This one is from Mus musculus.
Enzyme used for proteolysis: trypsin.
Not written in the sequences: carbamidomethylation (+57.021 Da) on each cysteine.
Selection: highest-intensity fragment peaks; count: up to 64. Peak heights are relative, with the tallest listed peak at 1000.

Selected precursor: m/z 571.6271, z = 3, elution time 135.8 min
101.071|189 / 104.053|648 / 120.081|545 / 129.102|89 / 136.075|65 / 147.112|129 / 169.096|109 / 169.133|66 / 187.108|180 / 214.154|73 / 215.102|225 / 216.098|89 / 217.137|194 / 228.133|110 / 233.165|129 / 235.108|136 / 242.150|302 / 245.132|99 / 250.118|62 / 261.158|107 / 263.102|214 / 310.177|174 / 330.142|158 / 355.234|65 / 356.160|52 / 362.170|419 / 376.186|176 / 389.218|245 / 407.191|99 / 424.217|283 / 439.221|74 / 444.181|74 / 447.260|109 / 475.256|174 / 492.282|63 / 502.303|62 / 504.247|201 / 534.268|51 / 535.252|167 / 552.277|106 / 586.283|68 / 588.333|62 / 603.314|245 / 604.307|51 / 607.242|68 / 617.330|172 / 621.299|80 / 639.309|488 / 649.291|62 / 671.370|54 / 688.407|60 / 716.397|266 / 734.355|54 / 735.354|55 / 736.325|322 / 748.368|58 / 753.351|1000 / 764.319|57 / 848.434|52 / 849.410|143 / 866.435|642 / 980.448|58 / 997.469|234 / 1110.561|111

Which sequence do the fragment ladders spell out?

Given a precursor m/z of 571.6271 and a charge of 3+, the neutral mass equals 1711.859 Da.

Here is the y series, read from the C-terminus and starting from water plus a proton (19.018):
y1 147.112: +128.094 = K
y2 310.177: +163.065 = Y
y3 424.217: +114.040 = N
y4 552.277: +128.060 = Q
y5 639.309: +87.032 = S
y6 753.351: +114.042 = N
y7 866.435: +113.084 = L/I
y8 997.469: +131.034 = M
y9 1110.561: +113.092 = L/I
Mass difference, last y ion to MH+: 602.31 = unidentified residues

Take a proton (1.007) as the start and read the b series from the N-terminus:
b2 215.102: +214.095 = a gap consistent with D + V
b3 362.170: +147.068 = F
b4 475.256: +113.086 = L/I
b5 603.314: +128.058 = Q
b6 716.397: +113.083 = L/I

What the steps support is {214.095}FLQLMLNSQNYK; they leave the rest open. Mass does not tell L from I, so L stands for either.

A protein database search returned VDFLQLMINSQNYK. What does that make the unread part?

VD accounts for the 214.095 gap (calc. 214.095).
Its calculated mass is 1711.860 Da, and the precursor gives 1711.859.

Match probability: 99%
Peak identities:
147.112  y1
310.177  y2
424.217  y3
552.277  y4
639.309  y5
753.351  y6
866.435  y7
997.469  y8
1110.561  y9
215.102  b2
362.170  b3
475.256  b4
603.314  b5
716.397  b6
129.102  y1-H2O
407.191  y3-NH3
534.268  y4-H2O
535.252  y4-NH3
621.299  y5-H2O
736.325  y6-NH3
849.410  y7-NH3
980.448  y8-NH3
586.283  b5-NH3
187.108  a2
447.260  a4
214.154  LQ-CO internal
216.098  SQ internal
217.137  LM-CO internal
228.133  IN internal
233.165  FL-CO internal
235.108  DF-CO internal
242.150  LQ internal
245.132  LM internal
261.158  FL internal
263.102  DF internal
330.142  NSQ internal
355.234  LQL internal
376.186  DFL internal
389.218  FLQ internal
444.181  NSQN internal
502.303  FLQL internal
504.247  DFLQ internal
101.071  imm(Q)
104.053  imm(M)
120.081  imm(F)
136.075  imm(Y)